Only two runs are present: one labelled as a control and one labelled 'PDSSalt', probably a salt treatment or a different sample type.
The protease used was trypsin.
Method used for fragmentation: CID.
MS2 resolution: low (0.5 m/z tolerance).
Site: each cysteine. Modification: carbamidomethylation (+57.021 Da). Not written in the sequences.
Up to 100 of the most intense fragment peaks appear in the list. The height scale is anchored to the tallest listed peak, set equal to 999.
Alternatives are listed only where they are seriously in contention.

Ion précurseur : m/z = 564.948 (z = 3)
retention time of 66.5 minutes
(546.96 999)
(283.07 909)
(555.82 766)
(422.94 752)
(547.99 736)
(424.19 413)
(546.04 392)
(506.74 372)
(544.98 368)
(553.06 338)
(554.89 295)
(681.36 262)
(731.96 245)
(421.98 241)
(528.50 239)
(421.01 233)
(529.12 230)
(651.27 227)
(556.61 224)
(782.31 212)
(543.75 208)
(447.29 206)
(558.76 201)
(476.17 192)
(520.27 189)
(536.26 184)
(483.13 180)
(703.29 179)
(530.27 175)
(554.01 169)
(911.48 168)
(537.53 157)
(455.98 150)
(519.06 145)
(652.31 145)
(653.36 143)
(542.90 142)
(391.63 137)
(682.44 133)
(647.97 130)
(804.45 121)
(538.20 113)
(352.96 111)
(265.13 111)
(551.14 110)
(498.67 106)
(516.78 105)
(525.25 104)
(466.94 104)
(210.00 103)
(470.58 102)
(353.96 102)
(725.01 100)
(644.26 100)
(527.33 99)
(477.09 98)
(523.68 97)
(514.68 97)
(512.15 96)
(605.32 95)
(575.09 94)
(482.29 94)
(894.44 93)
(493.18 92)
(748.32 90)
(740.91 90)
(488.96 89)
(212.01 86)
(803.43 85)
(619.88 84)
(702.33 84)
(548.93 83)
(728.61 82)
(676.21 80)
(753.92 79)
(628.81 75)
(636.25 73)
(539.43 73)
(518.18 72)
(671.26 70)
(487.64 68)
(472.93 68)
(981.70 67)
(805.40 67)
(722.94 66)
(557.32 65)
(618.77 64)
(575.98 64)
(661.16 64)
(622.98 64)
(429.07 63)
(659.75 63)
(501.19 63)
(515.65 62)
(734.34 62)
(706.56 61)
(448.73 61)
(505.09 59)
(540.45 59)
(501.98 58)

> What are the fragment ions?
{"y5": 536.26, "y6 +D": 651.27, "y9^2+ +TEM": 506.74, "y11^2+ +LL": 619.88, "y13^2+ +NQ": 740.91, "b8": 911.48, "y5-18": 518.18, "y7^2+ or b7^2+": 391.63, "b6 or b12^2+": 681.36, "y7 or b7": 782.31}

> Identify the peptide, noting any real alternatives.
1. VLNQLLTEMDGM(ox)NAK: 0.95

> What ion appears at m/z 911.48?
For m/z 911.48, the assignment is b8: the first 8 residues (VLNQLLTE), charge 1+.